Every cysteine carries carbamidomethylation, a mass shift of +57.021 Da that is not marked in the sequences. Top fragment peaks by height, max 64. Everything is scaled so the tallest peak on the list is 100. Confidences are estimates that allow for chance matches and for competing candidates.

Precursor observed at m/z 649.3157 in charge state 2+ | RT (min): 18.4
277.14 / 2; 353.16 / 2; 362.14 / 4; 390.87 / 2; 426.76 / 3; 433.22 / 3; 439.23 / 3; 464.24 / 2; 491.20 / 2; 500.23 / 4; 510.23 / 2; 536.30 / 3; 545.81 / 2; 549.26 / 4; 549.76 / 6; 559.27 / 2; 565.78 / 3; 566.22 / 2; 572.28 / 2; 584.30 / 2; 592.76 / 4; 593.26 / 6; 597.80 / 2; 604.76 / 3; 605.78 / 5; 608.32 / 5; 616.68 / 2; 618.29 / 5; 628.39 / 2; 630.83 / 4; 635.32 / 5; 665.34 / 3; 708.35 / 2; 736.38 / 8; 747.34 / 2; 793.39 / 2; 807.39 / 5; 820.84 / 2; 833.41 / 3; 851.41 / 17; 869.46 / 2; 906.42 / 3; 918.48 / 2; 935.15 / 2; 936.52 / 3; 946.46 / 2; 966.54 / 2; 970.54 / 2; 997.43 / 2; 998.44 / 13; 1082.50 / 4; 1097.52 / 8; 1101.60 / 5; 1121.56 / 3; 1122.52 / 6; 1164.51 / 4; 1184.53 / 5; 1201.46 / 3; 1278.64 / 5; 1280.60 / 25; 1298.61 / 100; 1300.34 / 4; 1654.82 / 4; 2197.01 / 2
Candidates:
#1 LSVM[Oxidation]DANTFQR | 99%
Theoretical neutral mass: 1296.6132 Da; Error: +2.8 ppm; Intensity explained: 21%; Bonds covered: 7 of 10; Observed mass: 1296.617 Da
Marked peaks: 851.41 = y7 | 998.44 = y8 | 1097.52 = y9 | 736.38 = y6 | 593.26 = y10++ iso1 | 1184.53 = y10 | 592.76 = y10++ | 549.26 = y9++ | 665.34 = y5 | 433.22 = y3-NH3 | 747.34 = b7 | 491.20 = y8-NH3++

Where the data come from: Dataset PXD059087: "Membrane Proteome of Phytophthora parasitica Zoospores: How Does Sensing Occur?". Taxon: Phytophthora nicotianae. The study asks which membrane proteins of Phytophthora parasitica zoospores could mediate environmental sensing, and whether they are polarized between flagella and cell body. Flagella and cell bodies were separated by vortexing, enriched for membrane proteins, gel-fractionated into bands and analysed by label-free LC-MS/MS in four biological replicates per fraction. The proteins had been digested by trypsin. For these measurements the instrument was timsTOF Pro.